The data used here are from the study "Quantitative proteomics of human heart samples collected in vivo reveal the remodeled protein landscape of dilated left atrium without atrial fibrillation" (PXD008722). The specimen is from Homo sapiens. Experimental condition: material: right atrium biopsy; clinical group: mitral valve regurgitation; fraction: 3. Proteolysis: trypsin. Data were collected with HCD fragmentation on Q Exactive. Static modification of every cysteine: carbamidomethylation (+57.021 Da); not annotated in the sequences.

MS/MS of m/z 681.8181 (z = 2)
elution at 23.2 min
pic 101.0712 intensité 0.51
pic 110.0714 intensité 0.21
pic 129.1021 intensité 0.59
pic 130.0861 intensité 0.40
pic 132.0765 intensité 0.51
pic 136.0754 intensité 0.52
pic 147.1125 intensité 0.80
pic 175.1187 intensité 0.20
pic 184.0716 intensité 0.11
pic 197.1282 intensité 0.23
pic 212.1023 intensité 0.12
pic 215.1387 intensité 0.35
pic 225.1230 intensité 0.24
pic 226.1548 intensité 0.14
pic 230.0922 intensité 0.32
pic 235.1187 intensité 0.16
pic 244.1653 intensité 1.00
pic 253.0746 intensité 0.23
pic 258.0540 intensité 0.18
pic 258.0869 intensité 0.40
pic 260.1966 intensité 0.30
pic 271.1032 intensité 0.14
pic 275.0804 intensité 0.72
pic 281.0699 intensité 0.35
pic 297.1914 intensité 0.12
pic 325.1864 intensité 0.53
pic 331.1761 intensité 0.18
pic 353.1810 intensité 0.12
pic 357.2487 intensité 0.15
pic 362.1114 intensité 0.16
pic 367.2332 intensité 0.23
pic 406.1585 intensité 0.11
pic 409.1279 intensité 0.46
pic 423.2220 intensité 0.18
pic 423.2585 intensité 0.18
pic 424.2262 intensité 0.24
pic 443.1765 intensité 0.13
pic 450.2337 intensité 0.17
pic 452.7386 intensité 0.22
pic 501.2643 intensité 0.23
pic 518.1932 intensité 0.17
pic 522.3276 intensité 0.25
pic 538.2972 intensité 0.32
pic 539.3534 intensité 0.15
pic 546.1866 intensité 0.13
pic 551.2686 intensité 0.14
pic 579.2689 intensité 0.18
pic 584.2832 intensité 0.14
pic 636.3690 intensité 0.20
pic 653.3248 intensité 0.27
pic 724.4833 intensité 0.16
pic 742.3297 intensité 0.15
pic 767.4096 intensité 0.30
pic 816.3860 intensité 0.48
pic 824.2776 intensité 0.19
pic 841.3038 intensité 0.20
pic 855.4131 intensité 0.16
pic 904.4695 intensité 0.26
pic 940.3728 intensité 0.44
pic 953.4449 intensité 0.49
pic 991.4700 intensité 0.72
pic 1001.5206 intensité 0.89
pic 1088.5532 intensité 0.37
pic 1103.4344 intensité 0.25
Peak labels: y(1) +K (147.1125) | y(2) +L (260.1966) | y(3) +Y (423.2585) | y(4) +V (522.3276) | y(5) +N (636.3690) | y(6) +M (767.4096) | y(7) +H (904.4695) | y(7)++ (452.7386) | y(8) +P (1001.5206) | y(8)++ (501.2643) | y(9) +S (1088.5532) | b(2) +NC (275.0804) | b(3) +S (362.1114) | b(7) (841.3038) | b(8) +V (940.3728) | b(9) +Y (1103.4344) | y(1)-H2O (129.1021) | y(1)-NH3 (130.0861) | b(2)-NH3 (258.0540) | b(7)-NH3 (824.2776) | internal-PHMNV (579.2689) | internal-PHMNVY (742.3297) | imm H (110.0714) | imm Y (136.0754)
Possible sequences:
#1 NCSPHMNVYLK, probability 99%
PTMs: only the fixed ones; Matched intensity: 43%; Backbone bonds with an ion: 9 of 10; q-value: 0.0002; Measured neutral mass: 1361.622 Da; Residues the ladder does not order: N1-C2